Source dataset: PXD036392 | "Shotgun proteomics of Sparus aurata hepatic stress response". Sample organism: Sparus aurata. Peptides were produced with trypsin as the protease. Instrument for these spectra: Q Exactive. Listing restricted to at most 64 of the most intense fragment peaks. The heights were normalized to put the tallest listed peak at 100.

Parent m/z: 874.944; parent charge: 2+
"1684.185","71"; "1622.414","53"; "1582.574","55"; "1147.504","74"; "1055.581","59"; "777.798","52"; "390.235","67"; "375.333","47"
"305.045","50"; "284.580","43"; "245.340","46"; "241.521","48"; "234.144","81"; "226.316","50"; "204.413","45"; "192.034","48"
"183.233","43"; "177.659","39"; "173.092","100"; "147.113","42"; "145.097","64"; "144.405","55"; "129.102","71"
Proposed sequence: TAESGFTTHSQVLGVSK
Probability correct: 0.90
Runners-up: nothing close
Calculated monoisotopic mass: 1747.8741 Da; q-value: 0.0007; Neutral mass: 1747.873 Da; Order not fixed by the main ion series: T1-A2, E3-T7, T8-Q11, V12-L13, G14-V15
Annotated peaks:
173.092 b2+
234.144 y2+
1147.504 b11+
129.102 y1-H2O+
390.235 y4+
145.097 a2+
1055.581 y10+
147.113 y1+